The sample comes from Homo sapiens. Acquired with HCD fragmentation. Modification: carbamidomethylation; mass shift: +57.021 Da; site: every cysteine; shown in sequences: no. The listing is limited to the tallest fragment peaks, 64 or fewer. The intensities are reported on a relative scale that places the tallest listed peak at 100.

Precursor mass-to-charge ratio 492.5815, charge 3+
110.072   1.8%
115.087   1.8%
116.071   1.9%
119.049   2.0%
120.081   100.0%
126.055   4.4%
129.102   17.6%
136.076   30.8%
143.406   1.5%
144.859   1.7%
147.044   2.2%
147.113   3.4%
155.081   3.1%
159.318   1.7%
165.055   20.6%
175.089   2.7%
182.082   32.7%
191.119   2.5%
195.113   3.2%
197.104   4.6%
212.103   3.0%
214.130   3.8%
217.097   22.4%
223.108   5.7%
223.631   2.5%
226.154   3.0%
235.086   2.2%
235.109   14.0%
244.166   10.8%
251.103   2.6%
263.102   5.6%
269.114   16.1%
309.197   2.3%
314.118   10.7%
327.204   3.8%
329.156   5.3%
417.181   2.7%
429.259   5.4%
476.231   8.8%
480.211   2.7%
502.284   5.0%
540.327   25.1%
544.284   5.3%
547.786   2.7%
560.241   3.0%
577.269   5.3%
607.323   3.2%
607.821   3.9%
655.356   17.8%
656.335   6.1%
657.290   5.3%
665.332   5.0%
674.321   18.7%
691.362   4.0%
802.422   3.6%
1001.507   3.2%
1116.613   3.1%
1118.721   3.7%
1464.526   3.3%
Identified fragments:
182.08  y1
269.11  y2
480.21  y4
577.27  y5
607.32  y11(2+)
263.10  b2
476.23  b4
674.32  b6
802.42  b7
251.10  y2-H2O
560.24  y5-NH3
329.16  b6-NH3(2+)
235.11  a2
195.11  internal PP
212.10  internal PN
214.13  internal GR
226.15  internal KP
327.20  internal PTK
120.08  immonium F
136.08  immonium Y
607.82  y11(2+) 13C
Suggested sequence: FDGRPTKPPPNSY [firm]
Mods: none; Precursor mass error: +1.5 ppm; Share of listed intensity explained: 55%; Bonds covered: 8 of 12; Protein match: Nucleolar transcription factor 1 (UBTF, P17480); Protein positions: 293-305; Organism: Homo sapiens